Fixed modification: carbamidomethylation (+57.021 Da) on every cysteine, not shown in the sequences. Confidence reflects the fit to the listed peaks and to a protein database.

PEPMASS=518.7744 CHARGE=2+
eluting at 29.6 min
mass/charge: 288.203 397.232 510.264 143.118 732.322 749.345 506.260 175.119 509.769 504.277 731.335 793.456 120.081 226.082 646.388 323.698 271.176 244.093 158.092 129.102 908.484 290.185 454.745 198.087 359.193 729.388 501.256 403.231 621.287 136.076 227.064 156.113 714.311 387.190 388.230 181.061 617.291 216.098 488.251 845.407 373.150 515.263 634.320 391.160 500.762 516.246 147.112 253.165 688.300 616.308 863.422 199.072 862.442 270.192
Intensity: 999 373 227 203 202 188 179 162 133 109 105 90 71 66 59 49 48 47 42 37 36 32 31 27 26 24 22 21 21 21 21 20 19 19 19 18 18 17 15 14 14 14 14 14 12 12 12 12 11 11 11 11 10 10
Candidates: {"QEFKTDLR": "99%"}
PTMs: none
Calculated mass: 1035.5349 Da
Mass error: -0.6 ppm
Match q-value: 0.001
Species: Homo sapiens
Observed mass: 1035.534 Da
Cleavage: one end was not made by the enzyme
Residues the ladder does not order: E2-K4
Fragment matches:
y1: 175.119
y2: 288.203
y3: 403.231
y4: 504.277
y7: 908.484
y7^2: 454.745
b5: 634.320
b6: 749.345
y1-NH3: 158.092
y2-H2O: 270.192
y2-NH3: 271.176
b4-H2O: 515.263
b4-NH3: 516.246
b5-H2O: 616.308
b5-NH3: 617.291
b6-H2O: 731.335
b6-NH3: 732.322
b7-NH3: 845.407
parent-H2O^2: 509.769
parent-NH3^2: 510.264
int. EFKT: 506.260
F immonium: 120.081

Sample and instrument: The sample originates from Homo sapiens. Enzymatic digestion was performed using trypsin. Peptides were fragmented with HCD and the spectra were recorded on Orbitrap Exploris 480.